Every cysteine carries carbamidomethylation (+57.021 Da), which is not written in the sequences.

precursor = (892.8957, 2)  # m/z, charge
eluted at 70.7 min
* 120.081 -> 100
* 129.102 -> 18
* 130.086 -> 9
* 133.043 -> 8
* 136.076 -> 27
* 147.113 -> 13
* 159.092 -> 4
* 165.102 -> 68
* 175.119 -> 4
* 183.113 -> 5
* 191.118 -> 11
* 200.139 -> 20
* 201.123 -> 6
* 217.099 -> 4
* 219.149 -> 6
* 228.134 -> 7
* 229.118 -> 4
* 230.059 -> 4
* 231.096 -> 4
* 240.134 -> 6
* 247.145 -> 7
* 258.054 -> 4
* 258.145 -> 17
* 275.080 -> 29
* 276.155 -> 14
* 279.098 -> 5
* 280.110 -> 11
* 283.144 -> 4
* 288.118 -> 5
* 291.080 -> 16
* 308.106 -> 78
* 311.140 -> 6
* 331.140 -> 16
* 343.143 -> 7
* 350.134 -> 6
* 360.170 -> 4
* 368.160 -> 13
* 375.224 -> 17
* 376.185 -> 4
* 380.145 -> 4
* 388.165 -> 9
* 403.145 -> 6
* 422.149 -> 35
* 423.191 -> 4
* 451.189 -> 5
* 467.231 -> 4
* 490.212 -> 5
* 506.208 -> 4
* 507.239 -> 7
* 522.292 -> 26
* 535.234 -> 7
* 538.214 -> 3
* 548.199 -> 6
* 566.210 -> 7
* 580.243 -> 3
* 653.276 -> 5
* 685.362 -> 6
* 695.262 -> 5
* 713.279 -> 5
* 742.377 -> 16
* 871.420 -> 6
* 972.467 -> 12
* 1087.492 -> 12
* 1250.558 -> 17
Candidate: FCNIYDTEGYFVEK 99%
Chemical formula: C82H113N17O26S
Theoretical neutral mass: 1783.7763 Da
Matched intensity: 75%
Bond coverage: 12 of 13
Precursor neutral mass: 1783.777 Da
Residues the ladder does not order: F1-C2
Annotated peaks: 147.113 = y1 | 276.155 = y2 | 375.224 = y3 | 522.292 = y4 | 685.362 = y5 | 742.377 = y6 | 871.420 = y7 | 972.467 = y8 | 1087.492 = y9 | 1250.558 = y10 | 308.106 = b2 | 422.149 = b3 | 535.234 = b4 | 129.102 = y1-H2O | 130.086 = y1-NH3 | 258.145 = y2-H2O | 280.110 = a2 | 507.239 = a4 | 200.139 = internal NI-CO | 201.123 = internal VE-CO | 219.149 = internal FV-CO | 228.134 = internal NI | 229.118 = internal VE | 231.096 = internal TE | 247.145 = internal FV | 275.080 = internal CN | 279.098 = internal YD | 283.144 = internal YF-CO | 288.118 = internal TEG | 311.140 = internal YF | 350.134 = internal EGY | 368.160 = internal GYF | 376.185 = internal FVE | 380.145 = internal YDT | 388.165 = internal CNI | 403.145 = internal DTEG | 467.231 = internal GYFV | 120.081 = Imm-F | 133.043 = Imm-C(cam) | 136.076 = Imm-Y

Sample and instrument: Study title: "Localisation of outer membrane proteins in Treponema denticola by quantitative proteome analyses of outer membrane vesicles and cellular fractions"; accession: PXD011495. The sample comes from Treponema denticola ATCC 35405. Recorded for this sample: strain: ATCC 35405. Cleavage enzyme: trypsin. Spectra from Q Exactive.